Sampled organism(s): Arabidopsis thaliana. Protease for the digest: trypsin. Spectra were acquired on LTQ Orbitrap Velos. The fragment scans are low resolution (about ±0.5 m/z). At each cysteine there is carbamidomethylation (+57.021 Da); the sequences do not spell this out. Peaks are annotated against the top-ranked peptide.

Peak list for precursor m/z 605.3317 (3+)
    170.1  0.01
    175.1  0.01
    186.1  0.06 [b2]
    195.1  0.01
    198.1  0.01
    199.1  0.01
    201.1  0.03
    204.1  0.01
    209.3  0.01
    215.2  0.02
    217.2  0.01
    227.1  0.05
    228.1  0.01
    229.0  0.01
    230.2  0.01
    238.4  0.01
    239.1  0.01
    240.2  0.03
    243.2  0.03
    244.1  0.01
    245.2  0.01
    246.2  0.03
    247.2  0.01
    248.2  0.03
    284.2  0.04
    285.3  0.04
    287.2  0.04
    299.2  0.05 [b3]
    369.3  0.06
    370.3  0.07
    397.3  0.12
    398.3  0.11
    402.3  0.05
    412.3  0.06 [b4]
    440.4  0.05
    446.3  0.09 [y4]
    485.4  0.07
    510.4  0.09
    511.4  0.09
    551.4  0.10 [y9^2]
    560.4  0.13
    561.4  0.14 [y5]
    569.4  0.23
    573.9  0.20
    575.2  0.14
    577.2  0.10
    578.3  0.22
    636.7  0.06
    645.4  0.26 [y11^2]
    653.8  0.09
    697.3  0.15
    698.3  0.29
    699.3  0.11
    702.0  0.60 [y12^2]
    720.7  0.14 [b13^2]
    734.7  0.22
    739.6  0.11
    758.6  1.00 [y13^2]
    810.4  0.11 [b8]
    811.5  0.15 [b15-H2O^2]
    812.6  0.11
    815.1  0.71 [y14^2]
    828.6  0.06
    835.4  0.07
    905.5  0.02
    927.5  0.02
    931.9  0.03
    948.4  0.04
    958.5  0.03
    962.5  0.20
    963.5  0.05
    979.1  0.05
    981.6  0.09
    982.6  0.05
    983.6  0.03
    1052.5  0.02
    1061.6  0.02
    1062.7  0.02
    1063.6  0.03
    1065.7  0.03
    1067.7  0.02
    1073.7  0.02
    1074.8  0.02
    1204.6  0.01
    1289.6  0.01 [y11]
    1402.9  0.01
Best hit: GQIIISTPEKWDALSR (prob. 0.99)
PTMs: none; Elemental formula: C81H132N22O25; Monoisotopic mass: 1812.9734 Da; Mass error: -0.1 ppm; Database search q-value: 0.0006; Order taken from the database: G1-Q2, S6-T7, E9-W11, L14-R16